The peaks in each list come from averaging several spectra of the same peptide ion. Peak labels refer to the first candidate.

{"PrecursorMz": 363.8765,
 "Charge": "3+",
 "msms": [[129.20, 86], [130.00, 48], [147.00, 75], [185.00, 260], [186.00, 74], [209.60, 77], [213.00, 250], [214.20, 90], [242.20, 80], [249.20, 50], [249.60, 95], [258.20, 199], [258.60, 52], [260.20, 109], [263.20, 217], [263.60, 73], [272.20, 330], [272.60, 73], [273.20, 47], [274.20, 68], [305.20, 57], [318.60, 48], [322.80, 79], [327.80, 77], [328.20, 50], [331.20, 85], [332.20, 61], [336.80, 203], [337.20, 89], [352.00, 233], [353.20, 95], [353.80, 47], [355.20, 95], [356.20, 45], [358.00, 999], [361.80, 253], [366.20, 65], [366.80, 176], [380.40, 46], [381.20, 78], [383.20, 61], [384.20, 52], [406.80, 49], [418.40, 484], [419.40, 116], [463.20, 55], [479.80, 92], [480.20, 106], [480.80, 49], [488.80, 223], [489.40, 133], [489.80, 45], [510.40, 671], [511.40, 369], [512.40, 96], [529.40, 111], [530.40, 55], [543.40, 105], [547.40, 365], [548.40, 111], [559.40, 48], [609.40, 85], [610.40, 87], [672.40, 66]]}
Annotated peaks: y2 at 260.20, y3 at 331.20, y4 at 418.40, y5 at 547.40, y5(2+) at 274.20, y9(2+) at 488.80, b5 at 543.40, b5(2+) at 272.20, b6 at 672.40, b6(2+) at 336.80, b7(2+) at 380.40, y1-H2O at 129.20, precursor-H2O(3+) at 358.00, y4 13C at 419.40, y5 13C at 548.40
Proposed sequence: LKETAESALK (prob. 0.99)
Mods: none
Formula: C47H84N12O17
Matched intensity: 38%

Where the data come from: Taxonomy: Danio rerio. Spectra were acquired by CID fragmentation. Fragment masses are of low resolution, good to about 0.5 m/z.